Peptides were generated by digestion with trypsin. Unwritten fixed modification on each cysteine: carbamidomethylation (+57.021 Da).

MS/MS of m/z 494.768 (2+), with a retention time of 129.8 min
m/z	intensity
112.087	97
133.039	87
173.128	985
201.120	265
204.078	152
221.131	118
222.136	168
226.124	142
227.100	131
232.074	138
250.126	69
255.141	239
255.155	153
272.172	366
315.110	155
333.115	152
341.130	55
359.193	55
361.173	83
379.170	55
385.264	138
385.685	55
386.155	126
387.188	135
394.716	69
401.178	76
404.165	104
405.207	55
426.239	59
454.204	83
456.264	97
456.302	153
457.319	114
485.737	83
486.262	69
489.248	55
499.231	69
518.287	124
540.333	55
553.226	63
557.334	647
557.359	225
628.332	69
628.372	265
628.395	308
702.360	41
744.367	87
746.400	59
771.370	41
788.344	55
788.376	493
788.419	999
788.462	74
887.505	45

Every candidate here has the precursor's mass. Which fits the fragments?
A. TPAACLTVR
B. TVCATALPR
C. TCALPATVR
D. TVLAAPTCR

The answer is B.

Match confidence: 99%
Fragment ions:
| m/z | ion |
|---|---|
| 788.419 | y7 |
| 173.128 | a2 |
| 557.334 | y5 |
| 272.172 | y2 |
| 201.120 | b2 |
| 628.372 | y6 |
| 255.141 | y2-NH3 |
| 456.302 | y4 |
| 385.264 | y3 |
| 232.074 | internal CA |
| 404.165 | internal CATA |
| 112.087 | immonium R-NH3 |
| 361.173 | b3 |
| 394.716 | y7^2 |
| 486.262 | prec-NH3^2 |
| 540.333 | y5-NH3 |
| 887.505 | y8 |
| 771.370 | y7-NH3 |